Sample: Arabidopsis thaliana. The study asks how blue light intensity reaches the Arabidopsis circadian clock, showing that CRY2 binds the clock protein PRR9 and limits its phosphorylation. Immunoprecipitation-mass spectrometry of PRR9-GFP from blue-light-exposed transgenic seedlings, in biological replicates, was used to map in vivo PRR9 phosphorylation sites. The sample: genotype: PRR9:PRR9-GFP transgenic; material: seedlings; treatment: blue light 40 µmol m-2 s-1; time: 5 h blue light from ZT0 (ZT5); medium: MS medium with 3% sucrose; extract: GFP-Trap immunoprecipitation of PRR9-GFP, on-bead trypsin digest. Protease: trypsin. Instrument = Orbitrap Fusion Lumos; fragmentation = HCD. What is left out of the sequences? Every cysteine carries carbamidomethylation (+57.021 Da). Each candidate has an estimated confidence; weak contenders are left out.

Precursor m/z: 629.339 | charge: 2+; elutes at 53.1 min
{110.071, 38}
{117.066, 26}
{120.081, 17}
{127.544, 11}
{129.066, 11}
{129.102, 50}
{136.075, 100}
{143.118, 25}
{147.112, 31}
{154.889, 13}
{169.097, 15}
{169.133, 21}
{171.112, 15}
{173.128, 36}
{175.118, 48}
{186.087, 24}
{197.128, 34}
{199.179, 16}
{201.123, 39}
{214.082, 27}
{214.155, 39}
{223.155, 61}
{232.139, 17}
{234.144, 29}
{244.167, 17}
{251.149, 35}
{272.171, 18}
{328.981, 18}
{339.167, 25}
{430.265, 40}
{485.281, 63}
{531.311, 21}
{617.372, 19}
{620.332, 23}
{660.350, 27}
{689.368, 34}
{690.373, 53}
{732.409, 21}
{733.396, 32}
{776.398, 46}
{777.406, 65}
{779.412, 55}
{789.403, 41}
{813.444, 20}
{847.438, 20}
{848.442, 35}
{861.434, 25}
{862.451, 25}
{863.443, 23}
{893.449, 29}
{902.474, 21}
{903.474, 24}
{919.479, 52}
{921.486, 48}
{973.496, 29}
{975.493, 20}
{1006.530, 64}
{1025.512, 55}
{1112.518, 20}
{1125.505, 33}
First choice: QLNLEETPVSK, probability 99%
Intensity explained: 22%
Backbone bonds with an ion: 7 of 10
Neutral mass: 1256.663 Da
Assignments: y(1)-18 = 129.102, y(1) = 147.112, a(2) = 214.155, y(2) = 234.144, b(3)-17 = 339.167, y(4) = 430.265, y(5) = 531.311, precursor-18^2 = 620.332, y(6) = 660.350, y(7) = 789.403, y(8) = 902.474, y(8) isotope = 903.474, b(9)-18 = 1006.530